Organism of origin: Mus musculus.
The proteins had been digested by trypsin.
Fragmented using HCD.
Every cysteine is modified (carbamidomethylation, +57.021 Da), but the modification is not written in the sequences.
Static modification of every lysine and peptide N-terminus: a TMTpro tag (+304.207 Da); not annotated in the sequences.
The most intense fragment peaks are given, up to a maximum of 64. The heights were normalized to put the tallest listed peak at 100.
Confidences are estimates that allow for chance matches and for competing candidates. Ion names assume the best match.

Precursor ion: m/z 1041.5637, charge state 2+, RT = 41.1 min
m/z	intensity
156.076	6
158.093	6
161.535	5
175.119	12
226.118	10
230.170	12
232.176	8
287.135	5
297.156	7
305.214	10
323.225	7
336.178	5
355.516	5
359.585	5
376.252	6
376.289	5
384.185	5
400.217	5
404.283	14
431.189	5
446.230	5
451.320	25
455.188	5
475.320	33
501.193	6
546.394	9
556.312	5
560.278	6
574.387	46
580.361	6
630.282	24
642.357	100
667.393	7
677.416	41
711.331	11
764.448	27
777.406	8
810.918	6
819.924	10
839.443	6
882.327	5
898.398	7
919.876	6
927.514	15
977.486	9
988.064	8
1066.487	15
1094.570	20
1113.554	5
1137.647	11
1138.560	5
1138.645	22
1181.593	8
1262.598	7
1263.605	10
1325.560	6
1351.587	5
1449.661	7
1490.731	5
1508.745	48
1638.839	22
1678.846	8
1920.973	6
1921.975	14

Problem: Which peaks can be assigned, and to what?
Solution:
305.21,cleaved tag
376.29,a1+
404.28,b1+
451.32,y1+
475.32,b2+
546.39,a3+
574.39,b3+
580.36,y2+
667.39,y3+
839.44,y5+
1094.57,y8+
1181.59,y9+
1490.73,y12-H2O+
1508.75,y12+
1678.85,y14+

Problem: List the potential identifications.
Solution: VAVPTESPGTGDSEK
How sure: high, 99%

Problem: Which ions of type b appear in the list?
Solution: b1, b2 and b3.

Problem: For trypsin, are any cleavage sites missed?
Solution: No missed cleavages.

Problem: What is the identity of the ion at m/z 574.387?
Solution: Assignment for m/z 574.387: b3+, i.e. the first 3 residues (VAV), charge 1+.

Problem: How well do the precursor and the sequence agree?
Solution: The calculated m/z equals 1041.5642; accordingly, the error equals -0.4 ppm.